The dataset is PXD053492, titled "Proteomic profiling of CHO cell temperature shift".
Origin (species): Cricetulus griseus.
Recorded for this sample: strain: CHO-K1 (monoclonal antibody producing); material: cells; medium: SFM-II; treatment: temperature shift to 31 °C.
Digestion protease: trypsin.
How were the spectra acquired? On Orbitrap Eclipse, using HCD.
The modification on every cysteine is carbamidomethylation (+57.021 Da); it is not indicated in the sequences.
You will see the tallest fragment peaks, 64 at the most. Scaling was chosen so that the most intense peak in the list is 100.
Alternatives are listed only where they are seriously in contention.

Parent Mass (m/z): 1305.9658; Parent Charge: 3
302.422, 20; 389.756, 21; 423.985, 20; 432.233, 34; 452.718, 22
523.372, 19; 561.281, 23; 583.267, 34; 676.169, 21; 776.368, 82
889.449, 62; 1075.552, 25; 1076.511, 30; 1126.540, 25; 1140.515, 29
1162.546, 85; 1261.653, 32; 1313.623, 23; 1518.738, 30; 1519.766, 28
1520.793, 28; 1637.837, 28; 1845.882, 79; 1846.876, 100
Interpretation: GGEEPLPEGLFWLLVTGQM[Oxidation]PTEEQVSWLSQEWAR, strong
Mods: oxidation on M19; Molecular formula: C178H263N43O55S; Error: -1.8 ppm; Share of listed intensity explained: 74%; From protein: Citrate synthase (Cs, A0A9J7F5P3)
Interpreted peaks: y3 +WAR at 432.233; y4 +E at 561.281; y6 +SQ at 776.368; y7 +L at 889.449; y8 +W at 1075.552; y9 +S at 1162.546; y10 +V at 1261.653; y12 +EQ at 1518.738; y15 +PTE at 1845.882; b6 at 583.267; b11 at 1126.540; b15 at 1637.837; b14-H2O at 1520.793; y15 isotope at 1846.876